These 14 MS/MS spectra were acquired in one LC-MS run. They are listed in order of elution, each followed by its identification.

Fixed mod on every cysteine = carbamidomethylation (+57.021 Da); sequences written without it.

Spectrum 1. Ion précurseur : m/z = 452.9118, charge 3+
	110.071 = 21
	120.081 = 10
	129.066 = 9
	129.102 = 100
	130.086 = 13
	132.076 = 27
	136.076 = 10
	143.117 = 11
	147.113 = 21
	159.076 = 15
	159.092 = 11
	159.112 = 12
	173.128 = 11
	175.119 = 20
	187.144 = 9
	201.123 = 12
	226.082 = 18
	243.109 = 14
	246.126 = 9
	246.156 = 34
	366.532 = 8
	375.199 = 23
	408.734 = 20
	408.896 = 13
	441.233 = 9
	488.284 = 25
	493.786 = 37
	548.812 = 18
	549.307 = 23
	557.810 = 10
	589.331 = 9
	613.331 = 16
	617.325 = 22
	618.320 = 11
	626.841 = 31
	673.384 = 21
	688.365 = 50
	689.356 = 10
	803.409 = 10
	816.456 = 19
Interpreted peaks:
y1+: 175.119
b2-NH3+: 226.082
b2+: 243.109
y2+: 246.156
y3+: 375.199
y7++: 408.734
y4+: 488.284
y9++: 493.786
y10-H2O++: 548.812
y10-NH3++: 549.307
y10++: 557.810
y11-NH3++: 613.331
y5+: 617.325
y6+: 688.365
y7+: 816.456
Top candidate: NQQGIKAEIEAR
ID confidence: 0.99
Other contenders: n/a

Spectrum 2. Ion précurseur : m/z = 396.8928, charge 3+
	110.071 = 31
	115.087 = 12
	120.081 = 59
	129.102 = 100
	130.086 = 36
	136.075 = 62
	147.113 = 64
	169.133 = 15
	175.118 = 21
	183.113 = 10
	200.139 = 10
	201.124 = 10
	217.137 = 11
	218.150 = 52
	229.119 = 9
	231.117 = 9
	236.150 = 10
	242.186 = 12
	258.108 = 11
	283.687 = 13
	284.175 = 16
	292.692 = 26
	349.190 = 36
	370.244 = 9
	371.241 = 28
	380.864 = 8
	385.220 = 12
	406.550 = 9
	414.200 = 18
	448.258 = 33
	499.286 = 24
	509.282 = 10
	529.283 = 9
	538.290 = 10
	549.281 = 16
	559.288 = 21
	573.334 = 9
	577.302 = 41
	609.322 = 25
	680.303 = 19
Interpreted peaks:
y1-H2O+: 129.102
y1-NH3+: 130.086
y1+: 147.113
y2-H2O+: 200.139
y2-NH3+: 201.124
y2+: 218.150
b2+: 242.186
y3+: 349.190
b3+: 370.244
y4+: 448.258
b4+: 499.286
y9-H2O++: 529.283
y9++: 538.290
y5-H2O+: 559.288
y5+: 577.302
Top candidate: LKQEIEVMAK
ID confidence: 0.99
Other contenders: n/a

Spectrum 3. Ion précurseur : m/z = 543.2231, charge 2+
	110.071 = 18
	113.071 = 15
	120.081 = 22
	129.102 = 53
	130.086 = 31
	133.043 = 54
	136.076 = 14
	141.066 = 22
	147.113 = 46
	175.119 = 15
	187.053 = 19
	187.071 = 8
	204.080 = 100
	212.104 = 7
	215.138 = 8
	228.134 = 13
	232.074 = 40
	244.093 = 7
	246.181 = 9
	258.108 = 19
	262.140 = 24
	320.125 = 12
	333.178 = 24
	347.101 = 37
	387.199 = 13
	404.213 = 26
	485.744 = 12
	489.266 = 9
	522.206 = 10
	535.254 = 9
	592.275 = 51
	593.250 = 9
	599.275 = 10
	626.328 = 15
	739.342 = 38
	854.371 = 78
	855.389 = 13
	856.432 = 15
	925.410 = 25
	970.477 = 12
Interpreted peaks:
imm F: 120.081
y1-H2O+: 129.102
y1-NH3+: 130.086
a1+: 133.043
y1+: 147.113
int(AD): 187.071
a2+: 204.080
b2+: 232.074
int(AAD): 258.108
y2+: 262.140
int(DFG): 320.125
y3+: 333.178
b3+: 347.101
y4+: 404.213
y5+: 535.254
y6+: 592.275
y7+: 739.342
y8+: 854.371
y9+: 925.410
Top candidate: CADFGMAADK
ID confidence: 0.99
Other contenders: n/a

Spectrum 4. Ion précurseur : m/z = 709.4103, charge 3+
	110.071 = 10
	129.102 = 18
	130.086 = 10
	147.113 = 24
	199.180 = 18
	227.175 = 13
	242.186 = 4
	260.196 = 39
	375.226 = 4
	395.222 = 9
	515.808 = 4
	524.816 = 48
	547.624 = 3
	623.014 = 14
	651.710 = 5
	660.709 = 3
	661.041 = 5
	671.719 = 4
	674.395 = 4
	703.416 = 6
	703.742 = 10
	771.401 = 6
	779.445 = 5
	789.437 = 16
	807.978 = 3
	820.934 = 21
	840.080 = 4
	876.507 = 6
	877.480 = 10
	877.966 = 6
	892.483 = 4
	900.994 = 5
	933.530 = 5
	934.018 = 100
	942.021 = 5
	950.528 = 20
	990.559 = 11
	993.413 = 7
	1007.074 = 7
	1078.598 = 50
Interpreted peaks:
imm H: 110.071
y1-H2O+: 129.102
y1-NH3+: 130.086
y1+: 147.113
a2+: 199.180
b2+: 227.175
y2-H2O+: 242.186
y2+: 260.196
y3+: 375.226
y9-H2O++: 515.808
y9++: 524.816
y18+++: 671.719
b12++: 674.395
y7+: 779.445
b15++: 807.978
b16++: 876.507
y16-NH3++: 892.483
y16++: 900.994
b17++: 934.018
y17-NH3++: 942.021
y17++: 950.528
b18++: 990.559
y18++: 1007.074
b10+: 1078.598
Top candidate: ILVQARPGQDIRPIGHDIK
ID confidence: 0.99
Other contenders: n/a

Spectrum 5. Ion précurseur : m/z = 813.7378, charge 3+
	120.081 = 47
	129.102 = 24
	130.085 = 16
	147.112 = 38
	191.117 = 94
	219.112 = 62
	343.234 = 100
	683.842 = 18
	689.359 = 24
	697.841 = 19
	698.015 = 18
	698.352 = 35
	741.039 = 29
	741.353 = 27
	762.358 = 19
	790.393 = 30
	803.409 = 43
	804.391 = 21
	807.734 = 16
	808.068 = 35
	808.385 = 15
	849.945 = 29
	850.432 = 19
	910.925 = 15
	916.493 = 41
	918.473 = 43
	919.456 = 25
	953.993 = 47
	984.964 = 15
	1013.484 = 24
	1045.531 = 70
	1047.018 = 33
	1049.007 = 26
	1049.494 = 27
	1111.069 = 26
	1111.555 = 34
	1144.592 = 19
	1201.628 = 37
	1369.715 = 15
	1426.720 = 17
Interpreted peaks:
imm F: 120.081
y1-H2O+: 129.102
y1-NH3+: 130.085
y1+: 147.112
a2+: 191.117
b2+: 219.112
y3+: 343.234
y6+: 689.359
b15++: 697.841
y22+++: 741.039
b16++: 762.358
y7+: 803.409
prec-H2O+++: 807.734
prec-NH3+++: 808.068
y17++: 849.945
b19-NH3++: 910.925
y8+: 916.493
y18++: 918.473
b19++: 919.456
y19++: 953.993
b20++: 984.964
b10+: 1013.484
y9+: 1045.531
b21++: 1049.007
y22++: 1111.069
y10+: 1144.592
y11+: 1201.628
y13+: 1369.715
y14+: 1426.720
Top candidate: AFEGQAHSGKGPAGVELNSMQPVK
ID confidence: 0.99
Other contenders: n/a

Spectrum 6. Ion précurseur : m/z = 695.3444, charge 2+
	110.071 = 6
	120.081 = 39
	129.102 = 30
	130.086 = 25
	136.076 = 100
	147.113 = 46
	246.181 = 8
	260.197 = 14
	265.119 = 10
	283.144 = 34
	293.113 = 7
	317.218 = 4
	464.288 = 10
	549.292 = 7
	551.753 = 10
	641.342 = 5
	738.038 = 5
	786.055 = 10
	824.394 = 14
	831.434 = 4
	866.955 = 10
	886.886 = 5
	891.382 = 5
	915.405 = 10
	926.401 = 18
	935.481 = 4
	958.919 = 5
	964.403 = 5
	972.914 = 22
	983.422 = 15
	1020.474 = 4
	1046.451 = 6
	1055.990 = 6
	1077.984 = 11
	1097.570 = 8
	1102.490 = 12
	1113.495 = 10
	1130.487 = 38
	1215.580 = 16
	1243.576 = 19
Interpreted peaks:
imm F: 120.081
y1-H2O+: 129.102
y1-NH3+: 130.086
imm Y: 136.076
y1+: 147.113
y2+: 260.197
a2+: 265.119
b2+: 293.113
y4+: 464.288
y9++: 549.292
b7+: 926.401
b8+: 983.422
y9+: 1097.570
a9+: 1102.490
b9+: 1130.487
a10+: 1215.580
b10+: 1243.576
Top candidate: YEAQRYDGFLK
ID confidence: 0.99
Other contenders: n/a

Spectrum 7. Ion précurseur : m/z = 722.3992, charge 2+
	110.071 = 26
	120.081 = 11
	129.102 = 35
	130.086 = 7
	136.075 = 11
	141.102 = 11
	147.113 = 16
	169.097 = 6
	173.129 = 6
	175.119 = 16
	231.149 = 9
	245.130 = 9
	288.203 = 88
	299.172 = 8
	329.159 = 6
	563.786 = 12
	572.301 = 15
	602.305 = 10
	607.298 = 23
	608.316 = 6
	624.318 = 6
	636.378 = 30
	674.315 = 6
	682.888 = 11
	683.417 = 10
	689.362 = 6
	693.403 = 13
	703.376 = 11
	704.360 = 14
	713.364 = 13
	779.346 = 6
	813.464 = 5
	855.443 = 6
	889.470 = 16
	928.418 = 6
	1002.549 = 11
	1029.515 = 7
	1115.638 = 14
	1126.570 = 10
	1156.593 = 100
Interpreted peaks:
y1+: 175.119
y2+: 288.203
b3+: 329.159
y5-NH3+: 572.301
y11++: 636.378
y6+: 703.376
y8+: 889.470
y9+: 1002.549
y10+: 1115.638
b11+: 1156.593
Top candidate: GDRIISVNSVDLR
ID confidence: 0.99
Other contenders: n/a

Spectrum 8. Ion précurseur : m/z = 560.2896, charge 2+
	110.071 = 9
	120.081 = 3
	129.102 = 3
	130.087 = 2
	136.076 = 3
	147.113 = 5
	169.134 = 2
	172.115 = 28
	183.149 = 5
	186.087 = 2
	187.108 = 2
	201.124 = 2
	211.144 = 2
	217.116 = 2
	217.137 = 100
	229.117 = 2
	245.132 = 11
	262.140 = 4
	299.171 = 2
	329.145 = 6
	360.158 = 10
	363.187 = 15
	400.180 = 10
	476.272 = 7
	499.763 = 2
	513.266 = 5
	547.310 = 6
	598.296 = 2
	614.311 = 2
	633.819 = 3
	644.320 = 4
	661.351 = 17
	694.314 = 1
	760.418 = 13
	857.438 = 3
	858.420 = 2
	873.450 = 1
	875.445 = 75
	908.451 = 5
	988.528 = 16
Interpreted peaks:
y1-H2O+: 129.102
y1-NH3+: 130.087
y1+: 147.113
int(NA): 186.087
int(ID-CO): 201.124
a2+: 217.137
int(ID): 229.117
b2+: 245.132
y2+: 262.140
int(NAL): 299.171
int(DVN): 329.145
b3+: 360.158
y3+: 363.187
int(DVNA): 400.180
y4+: 476.272
y5+: 547.310
y6+: 661.351
y7+: 760.418
y8-H2O+: 857.438
y8-NH3+: 858.420
y8+: 875.445
y9+: 988.528
Top candidate: MIDVNALTDK
ID confidence: 0.99
Other contenders: n/a

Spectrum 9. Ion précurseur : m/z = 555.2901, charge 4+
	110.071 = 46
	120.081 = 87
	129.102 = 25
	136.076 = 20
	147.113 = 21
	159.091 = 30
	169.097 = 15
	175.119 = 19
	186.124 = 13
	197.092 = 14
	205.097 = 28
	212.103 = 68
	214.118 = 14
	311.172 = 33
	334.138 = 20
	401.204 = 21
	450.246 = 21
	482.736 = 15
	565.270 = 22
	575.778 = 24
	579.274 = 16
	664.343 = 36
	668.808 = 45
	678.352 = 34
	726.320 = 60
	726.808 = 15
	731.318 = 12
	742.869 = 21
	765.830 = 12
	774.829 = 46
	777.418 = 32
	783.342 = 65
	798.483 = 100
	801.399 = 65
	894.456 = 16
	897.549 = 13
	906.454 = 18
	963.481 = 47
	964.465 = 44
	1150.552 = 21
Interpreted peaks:
imm H: 110.071
imm F: 120.081
imm Y: 136.076
imm W: 159.091
y1+: 175.119
int(VN-CO): 186.124
int(VN): 214.118
y6++: 401.204
y3+: 450.246
y7++: 482.736
y4+: 565.270
y8++: 575.778
y5+: 664.343
y10++: 668.808
y11++: 726.320
y12-NH3++: 774.829
y12++: 783.342
y6+: 801.399
y7+: 964.465
y8+: 1150.552
Top candidate: ALLKKVNDGEWYHVDFQR
ID confidence: 0.99
Other contenders: n/a

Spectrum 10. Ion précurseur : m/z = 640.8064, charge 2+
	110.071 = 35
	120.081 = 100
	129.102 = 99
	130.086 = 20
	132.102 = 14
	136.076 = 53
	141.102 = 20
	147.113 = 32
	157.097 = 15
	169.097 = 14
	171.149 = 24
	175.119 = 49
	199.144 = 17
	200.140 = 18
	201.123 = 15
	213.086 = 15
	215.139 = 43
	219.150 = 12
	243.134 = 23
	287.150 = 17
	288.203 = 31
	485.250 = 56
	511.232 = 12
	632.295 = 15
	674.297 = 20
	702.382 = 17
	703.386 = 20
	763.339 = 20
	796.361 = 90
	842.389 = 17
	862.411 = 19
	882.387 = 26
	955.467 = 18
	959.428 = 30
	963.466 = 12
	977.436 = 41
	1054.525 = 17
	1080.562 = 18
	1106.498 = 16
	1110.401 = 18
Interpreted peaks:
imm F: 120.081
imm Y: 136.076
y1+: 175.119
b2-NH3+: 287.150
y3+: 485.250
prec-NH3++: 632.295
y5+: 763.339
b6+: 796.361
y6+: 862.411
b7+: 959.428
y7+: 977.436
b8+: 1106.498
Top candidate: FRDVYDYFR
ID confidence: 0.99
Other contenders: n/a

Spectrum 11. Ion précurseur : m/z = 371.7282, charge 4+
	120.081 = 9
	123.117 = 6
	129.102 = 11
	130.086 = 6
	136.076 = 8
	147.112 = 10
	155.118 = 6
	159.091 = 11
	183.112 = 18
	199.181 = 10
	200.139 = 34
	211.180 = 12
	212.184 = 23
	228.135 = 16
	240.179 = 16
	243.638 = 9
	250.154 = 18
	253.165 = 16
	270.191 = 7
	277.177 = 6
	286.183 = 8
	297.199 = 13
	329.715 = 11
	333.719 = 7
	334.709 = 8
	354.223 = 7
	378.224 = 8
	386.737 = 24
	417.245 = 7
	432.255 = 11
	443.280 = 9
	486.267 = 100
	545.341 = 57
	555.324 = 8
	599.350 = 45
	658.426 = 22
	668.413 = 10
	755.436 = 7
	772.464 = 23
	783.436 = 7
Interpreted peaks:
y1-H2O+: 129.102
y1-NH3+: 130.086
y1+: 147.112
int(LN-CO): 200.139
int(LN): 228.135
b4++: 243.638
b2-NH3+: 253.165
b2+: 270.191
y5++: 329.715
y6-NH3++: 378.224
y6++: 386.737
y3+: 432.255
y7++: 443.280
b4+: 486.267
y4+: 545.341
b5+: 599.350
y5+: 658.426
y6-NH3+: 755.436
y6+: 772.464
Top candidate: LRTDLLNIIREK
ID confidence: 0.99
Other contenders: n/a

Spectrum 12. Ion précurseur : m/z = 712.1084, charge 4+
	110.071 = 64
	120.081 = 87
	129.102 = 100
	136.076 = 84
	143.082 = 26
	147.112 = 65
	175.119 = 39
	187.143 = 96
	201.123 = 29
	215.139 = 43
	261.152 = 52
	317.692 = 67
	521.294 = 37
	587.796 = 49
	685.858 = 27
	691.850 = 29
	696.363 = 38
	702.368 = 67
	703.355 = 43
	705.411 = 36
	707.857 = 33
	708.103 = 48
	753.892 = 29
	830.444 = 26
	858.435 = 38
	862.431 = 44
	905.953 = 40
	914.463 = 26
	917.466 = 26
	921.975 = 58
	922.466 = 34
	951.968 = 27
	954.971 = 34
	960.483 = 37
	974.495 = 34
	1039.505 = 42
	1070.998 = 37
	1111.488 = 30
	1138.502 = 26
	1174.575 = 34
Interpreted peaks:
imm H: 110.071
imm Y: 136.076
y1+: 175.119
b4++: 261.152
b5++: 317.692
b4+: 521.294
b6+: 705.411
prec-NH3++++: 707.857
prec-NH3++++ M+1: 708.103
y13++: 862.431
y14++: 905.953
y17++: 1070.998
Top candidate: RHLNLAENSSYM[Oxidation]HVYRELEQAIR
ID confidence: 0.90
Other contenders: n/a

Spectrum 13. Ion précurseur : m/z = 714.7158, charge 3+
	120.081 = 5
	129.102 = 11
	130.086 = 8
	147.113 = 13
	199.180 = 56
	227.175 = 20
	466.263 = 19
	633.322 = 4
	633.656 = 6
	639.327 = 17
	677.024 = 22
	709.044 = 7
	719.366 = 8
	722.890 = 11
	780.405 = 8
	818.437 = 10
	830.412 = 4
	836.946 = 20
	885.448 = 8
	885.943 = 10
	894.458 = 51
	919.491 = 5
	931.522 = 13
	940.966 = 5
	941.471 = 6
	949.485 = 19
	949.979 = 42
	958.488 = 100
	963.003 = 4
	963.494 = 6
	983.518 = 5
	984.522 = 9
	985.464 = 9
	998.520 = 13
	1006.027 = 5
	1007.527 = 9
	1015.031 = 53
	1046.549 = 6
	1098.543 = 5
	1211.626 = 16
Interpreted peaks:
y1-H2O+: 129.102
y1-NH3+: 130.086
y1+: 147.113
a2+: 199.180
b2+: 227.175
y8++: 466.263
y16+++: 639.327
y17+++: 677.024
prec-NH3+++: 709.044
y6+: 719.366
y12++: 722.890
y13++: 780.405
y7+: 818.437
y14++: 836.946
y15-H2O++: 885.448
y15-NH3++: 885.943
y15++: 894.458
b15++: 919.491
y8+: 931.522
y16-H2O++: 949.485
y16-NH3++: 949.979
y16++: 958.488
b16++: 963.003
b8+: 983.518
b17++: 998.520
y17-H2O++: 1006.027
y17++: 1015.031
y9+: 1046.549
b10+: 1211.626
Top candidate: ILQDIDRELDLVERESAK
ID confidence: 0.99
Other contenders: n/a

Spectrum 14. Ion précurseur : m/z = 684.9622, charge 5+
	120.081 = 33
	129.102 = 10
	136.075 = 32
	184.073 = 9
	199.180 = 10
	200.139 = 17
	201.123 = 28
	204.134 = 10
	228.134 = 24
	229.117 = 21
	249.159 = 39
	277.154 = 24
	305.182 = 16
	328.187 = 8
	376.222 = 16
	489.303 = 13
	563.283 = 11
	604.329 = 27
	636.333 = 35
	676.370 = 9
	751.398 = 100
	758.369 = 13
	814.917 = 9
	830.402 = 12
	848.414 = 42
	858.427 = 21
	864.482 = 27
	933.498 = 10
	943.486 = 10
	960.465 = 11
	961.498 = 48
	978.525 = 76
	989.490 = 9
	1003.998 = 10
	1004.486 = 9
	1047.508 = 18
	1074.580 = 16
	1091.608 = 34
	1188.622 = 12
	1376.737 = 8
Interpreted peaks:
imm F: 120.081
imm Y: 136.075
a2+: 201.123
b2+: 229.117
b3+: 328.187
y10++: 636.333
y12++: 758.369
y13++: 814.917
y14++: 858.427
y16++: 960.465
y17++: 1003.998
y18++: 1047.508
Top candidate: DLVVLLFETALLSSGFSLEDPQTHSNRIYR
ID confidence: 0.90
Other contenders: n/a

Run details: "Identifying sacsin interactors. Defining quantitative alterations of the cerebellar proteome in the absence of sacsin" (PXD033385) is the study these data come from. Species listed for the study: Homo sapiens and Mus musculus. Conditions of this sample: strain: C57BL/6; material: cerebellum; genotype: wild type; extract: whole tissue lysate (8 M urea); method: Orbitrap Exploris 480. Proteolysis: trypsin. MS2 fragmentation method: HCD.